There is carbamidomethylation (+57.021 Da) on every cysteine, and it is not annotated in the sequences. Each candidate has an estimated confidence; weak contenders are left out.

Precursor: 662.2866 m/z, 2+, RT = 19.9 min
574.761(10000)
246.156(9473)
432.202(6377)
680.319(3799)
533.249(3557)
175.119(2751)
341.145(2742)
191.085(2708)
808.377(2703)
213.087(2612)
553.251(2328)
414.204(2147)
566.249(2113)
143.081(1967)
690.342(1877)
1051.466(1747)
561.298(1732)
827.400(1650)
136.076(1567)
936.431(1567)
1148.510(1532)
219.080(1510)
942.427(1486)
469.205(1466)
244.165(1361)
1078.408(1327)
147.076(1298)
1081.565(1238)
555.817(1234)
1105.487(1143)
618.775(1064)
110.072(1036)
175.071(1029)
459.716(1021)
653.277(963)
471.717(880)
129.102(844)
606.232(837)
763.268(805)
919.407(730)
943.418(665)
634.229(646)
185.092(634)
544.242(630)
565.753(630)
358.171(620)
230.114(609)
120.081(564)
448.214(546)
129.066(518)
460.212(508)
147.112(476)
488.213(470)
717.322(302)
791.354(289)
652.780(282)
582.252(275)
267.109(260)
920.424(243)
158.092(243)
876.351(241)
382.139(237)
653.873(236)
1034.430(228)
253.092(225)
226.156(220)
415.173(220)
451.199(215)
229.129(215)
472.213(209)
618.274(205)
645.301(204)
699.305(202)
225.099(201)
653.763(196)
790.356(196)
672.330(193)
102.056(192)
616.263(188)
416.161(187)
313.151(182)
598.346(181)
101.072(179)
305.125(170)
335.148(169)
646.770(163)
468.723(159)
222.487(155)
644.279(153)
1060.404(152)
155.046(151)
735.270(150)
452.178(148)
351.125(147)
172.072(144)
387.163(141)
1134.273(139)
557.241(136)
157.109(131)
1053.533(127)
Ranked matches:
- SMYDHELSDAR	confident, 99%
PTMs: none
Error: +1.9 ppm
Share of listed intensity explained: 39%
Backbone bonds with an ion: 9 of 10
Protein: Lamin (PSYICH_LOCUS3194, A0A9P0CK42)
Residues: 79-89
Observed mass: 1322.559 Da
Stretches of unproven order: S8-D9
What each peak is: 102.056 immonium E, 110.072 immonium H, 136.076 immonium Y, 157.109 y1-H2O, 158.092 y1-NH3, 175.119 y1, 191.085 a2, 219.080 b2, 229.129 y2-NH3, 246.156 y2, 382.139 b3, 414.204 y7++, 448.214 y4, 471.717 y8++, 544.242 y9-H2O++, 553.251 y9++, 561.298 y5, 606.232 a5, 618.775 y10++, 634.229 b5, 653.277 p-H2O++, 672.330 y6-H2O, 690.342 y6, 763.268 b6, 827.400 y7, 876.351 b7, 942.427 y8, 1060.404 b9-H2O, 1078.408 b9, 1105.487 y9

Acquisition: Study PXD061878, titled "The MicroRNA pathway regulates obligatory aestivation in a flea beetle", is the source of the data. The biological material was derived from Psylliodes chrysocephalus. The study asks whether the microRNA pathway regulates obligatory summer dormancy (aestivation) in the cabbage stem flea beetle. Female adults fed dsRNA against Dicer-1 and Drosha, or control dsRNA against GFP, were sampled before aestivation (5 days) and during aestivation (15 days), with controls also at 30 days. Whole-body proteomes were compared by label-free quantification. Experimental condition: material: whole body, adult females (pool of 4). Peptides were generated by digestion with trypsin. Peptides were fragmented with HCD and the spectra were recorded on Q Exactive.